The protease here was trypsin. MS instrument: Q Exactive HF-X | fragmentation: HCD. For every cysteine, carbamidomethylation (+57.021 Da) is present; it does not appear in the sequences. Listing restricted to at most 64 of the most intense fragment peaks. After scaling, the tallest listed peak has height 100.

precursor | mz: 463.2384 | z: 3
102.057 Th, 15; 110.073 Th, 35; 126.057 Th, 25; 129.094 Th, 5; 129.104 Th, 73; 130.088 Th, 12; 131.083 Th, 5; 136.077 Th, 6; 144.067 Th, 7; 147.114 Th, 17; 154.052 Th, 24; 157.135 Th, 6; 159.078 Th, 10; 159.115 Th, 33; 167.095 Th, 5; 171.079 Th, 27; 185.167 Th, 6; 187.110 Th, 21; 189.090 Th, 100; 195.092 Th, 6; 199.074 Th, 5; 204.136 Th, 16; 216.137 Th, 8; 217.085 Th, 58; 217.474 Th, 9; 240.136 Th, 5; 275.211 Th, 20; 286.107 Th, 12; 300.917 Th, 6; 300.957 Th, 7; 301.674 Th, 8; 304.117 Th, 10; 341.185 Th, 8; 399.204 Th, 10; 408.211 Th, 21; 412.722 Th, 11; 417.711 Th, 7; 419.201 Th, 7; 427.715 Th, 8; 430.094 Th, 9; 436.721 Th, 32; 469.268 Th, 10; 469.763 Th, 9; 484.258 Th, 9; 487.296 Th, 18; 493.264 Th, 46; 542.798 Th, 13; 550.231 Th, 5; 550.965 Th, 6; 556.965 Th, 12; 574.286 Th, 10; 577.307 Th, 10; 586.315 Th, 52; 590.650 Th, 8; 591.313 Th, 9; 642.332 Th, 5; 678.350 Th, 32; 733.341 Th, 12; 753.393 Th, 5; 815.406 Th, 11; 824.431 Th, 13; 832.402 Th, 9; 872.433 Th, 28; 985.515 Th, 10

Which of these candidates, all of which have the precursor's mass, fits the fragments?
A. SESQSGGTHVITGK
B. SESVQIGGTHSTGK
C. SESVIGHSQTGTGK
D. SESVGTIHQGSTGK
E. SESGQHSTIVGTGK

Choose C, SESVIGHSQTGTGK. How many b and y ions match? 6 for A, 8 for B, 14 for C, 8 for D and 6 for E.

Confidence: 99%
Matched peaks: 102.06: imm(E) | 110.07: imm(H) | 129.10: y1-H2O | 130.09: y1-NH3 | 131.08: int(TG-CO) | 147.11: y1 | 159.08: int(TG) | 167.10: int(GH-CO) | 187.11: y2-NH3 | 189.09: a2 | 195.09: int(GH) | 199.07: b2-H2O | 204.14: y2 | 217.09: b2 | 286.11: b3-H2O | 304.12: b3 | 399.20: y8-H2O^2 | 408.21: y8^2 | 427.72: y9-H2O^2 | 436.72: y9^2 | 484.26: y10-H2O^2 | 493.26: y10^2 | 542.80: y11^2 | 574.29: y6-NH3 | 577.31: y12-H2O^2 | 586.32: y12^2 | 591.31: y6 | 678.35: y7 | 815.41: y8 | 872.43: y9 | 985.52: y10